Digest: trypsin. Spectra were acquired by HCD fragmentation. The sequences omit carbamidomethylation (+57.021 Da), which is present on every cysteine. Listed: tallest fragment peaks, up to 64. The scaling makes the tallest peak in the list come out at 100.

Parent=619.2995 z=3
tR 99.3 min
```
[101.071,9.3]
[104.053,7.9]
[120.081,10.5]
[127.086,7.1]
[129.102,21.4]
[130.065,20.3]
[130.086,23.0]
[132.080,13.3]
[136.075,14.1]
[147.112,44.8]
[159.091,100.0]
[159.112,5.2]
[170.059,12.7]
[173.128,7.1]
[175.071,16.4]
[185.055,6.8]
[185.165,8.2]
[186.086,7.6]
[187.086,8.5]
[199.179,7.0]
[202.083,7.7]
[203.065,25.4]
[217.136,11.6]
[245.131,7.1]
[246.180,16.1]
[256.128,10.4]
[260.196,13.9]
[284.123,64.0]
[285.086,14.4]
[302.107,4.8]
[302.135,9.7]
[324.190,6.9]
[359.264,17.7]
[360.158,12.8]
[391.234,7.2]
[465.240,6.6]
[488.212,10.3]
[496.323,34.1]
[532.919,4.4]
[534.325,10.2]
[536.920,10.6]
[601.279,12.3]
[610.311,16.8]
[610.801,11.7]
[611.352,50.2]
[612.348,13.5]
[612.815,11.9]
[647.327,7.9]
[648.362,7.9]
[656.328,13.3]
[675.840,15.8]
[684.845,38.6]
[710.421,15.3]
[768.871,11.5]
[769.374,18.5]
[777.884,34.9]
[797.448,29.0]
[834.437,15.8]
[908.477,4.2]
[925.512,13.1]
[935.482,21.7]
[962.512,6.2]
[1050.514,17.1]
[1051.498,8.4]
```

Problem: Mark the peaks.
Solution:
y1 +K 147.11
y2 +V 246.18
y3 +L 359.26
y4 +H 496.32
y5 +N[+0.9840] 611.35
y6 +V 710.42
y7 +S 797.45
y8 +Q 925.51
y12++ 612.82
y13++ +S 656.33
y14++ +G 684.85
y15++ +W 777.88
b2 +DS 203.07
b3 +V 302.14
b4 +W 488.21
y1-H2O 129.10
y1-NH3 130.09
y8-NH3 908.48
y13-H2O++ 647.33
y14-H2O++ 675.84
y15-H2O++ 768.87
y15-NH3++ 769.37
b2-H2O 185.06
b3-H2O 284.12
a2 175.07
internal GQ 186.09
internal GSG 202.08
internal VN[+0.9840]HL 465.24
immonium Q 101.07
immonium W 159.09

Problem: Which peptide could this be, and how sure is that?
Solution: DSVWGSGGGQQSVN[+0.9840]HLVK
Estimated confidence: 0.99